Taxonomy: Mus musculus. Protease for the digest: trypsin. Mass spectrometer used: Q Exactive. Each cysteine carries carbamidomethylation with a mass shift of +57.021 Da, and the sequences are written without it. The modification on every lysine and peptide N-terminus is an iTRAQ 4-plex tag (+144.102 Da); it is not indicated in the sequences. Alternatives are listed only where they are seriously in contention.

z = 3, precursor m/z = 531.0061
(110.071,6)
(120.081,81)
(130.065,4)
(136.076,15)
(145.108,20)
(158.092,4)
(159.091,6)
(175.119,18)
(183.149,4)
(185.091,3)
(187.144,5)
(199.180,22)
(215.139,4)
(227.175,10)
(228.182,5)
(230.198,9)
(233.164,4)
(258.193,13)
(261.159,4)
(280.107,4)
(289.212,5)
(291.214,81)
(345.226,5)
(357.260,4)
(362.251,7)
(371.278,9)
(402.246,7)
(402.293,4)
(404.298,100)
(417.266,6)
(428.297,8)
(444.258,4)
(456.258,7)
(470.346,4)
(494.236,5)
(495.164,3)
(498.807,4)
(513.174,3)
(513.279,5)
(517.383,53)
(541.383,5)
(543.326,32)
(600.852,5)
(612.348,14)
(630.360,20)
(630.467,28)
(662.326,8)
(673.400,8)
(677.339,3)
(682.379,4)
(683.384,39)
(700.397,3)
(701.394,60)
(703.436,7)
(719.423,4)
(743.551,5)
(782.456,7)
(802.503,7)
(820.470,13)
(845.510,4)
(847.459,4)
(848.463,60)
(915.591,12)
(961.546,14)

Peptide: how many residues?
It contains 12 residues.

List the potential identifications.
IIGDSAFLLILK (secure)

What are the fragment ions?
mz,ion
120.081,Imm-F
145.108,tag ion
199.180,LL-CO internal
227.175,LL internal
230.198,a1
233.164,FL-CO internal
258.193,b1
261.159,FL internal
291.214,y1
371.278,b2
404.298,y2
428.297,b3
517.383,y3
543.326,b4
612.348,b5-H2O
630.360,b5
630.467,y4
673.400,a6
683.384,b6-H2O
701.394,b6
743.551,y5
820.470,a7
848.463,b7
961.546,b8

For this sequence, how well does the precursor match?
The theoretical m/z is 531.0073, which gives an error of -2.2 ppm.

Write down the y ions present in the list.
y1, y2, y3, y4 and y5.

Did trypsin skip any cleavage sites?
It has none.